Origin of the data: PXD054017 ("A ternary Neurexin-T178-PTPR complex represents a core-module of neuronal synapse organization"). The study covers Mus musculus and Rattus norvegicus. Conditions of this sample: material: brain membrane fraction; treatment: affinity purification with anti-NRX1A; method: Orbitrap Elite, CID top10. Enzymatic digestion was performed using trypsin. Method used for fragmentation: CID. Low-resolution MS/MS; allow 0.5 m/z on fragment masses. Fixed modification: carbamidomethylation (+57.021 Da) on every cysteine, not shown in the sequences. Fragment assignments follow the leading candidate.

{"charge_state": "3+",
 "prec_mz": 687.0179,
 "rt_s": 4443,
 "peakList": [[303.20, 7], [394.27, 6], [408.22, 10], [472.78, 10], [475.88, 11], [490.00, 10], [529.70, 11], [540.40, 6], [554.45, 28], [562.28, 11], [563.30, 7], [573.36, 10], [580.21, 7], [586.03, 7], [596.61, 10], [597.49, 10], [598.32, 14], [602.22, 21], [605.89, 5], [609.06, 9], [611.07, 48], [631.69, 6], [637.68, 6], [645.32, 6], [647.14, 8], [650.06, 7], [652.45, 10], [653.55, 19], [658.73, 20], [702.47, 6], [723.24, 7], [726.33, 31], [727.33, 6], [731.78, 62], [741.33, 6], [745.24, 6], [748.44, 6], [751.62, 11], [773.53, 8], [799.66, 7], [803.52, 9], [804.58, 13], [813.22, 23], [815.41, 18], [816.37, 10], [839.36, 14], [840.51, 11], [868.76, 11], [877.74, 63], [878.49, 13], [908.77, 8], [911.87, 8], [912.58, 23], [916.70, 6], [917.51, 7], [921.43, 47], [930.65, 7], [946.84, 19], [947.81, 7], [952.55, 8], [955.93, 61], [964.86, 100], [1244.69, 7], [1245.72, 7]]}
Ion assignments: 964.86 is b16^2+; 877.74 is b14^2+; 731.78 is b12^2+; 955.93 is b16-H2O^2+ or b16-NH3^2+; 611.07 is b10^2+; 921.43 is b15^2+; 726.33 is y6; 554.45 is b9^2+; 813.22 is b13^2+; 815.41 is b7; 598.32 is y5; 839.36 is y7; 490.00 is b8^2+; 408.22 is b7^2+; 816.37 is b7 13C; 911.87 is b15-H2O^2+; 952.55 is y8; 303.20 is b2-NH3; 580.21 is y5-H2O; 1244.69 is y10; 702.47 is b6; 727.33 is y6 13C
Leading candidate: YRDGPLLYELLQYESSL
P(correct): 99%
Modified residues: none
Precursor error: +0.4 ppm
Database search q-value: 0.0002
Order taken from the database: Y1-L6